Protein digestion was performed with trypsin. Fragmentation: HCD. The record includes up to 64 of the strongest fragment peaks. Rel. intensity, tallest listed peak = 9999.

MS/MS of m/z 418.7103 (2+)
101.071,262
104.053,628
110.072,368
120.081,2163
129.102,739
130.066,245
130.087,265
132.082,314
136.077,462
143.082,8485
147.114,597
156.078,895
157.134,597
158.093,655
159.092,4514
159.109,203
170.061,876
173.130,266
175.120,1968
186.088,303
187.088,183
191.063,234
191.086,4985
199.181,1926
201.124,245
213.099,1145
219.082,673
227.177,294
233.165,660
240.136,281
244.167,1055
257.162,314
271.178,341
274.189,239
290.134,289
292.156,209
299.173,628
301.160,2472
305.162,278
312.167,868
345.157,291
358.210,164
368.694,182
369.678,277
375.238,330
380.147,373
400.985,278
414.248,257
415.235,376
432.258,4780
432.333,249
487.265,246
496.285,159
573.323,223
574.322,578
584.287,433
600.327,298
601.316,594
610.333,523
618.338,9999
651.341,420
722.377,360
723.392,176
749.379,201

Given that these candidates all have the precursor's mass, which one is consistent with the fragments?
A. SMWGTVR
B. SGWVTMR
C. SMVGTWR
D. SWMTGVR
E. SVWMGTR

Option A: SMWGTVR.

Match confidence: 99%
Fragment ions:
| m/z | ion |
|---|---|
| 618.338 | y5 |
| 191.086 | a2 |
| 432.258 | y4 |
| 159.092 | imm(W) |
| 301.160 | y5-NH3^2 |
| 175.120 | y1 |
| 219.082 | b2 |
| 158.093 | y1-NH3 |
| 104.053 | imm(M) |
| 601.316 | y5-NH3 |
| 415.235 | y4-NH3 |
| 375.238 | y3 |
| 257.162 | y2-NH3 |
| 600.327 | y5-H2O |
| 345.157 | internal WGT |
| 173.130 | internal TV-CO |
| 414.248 | y4-H2O |
| 201.124 | internal TV |
| 274.189 | y2 |
| 749.379 | y6 |
| 358.210 | y3-NH3 |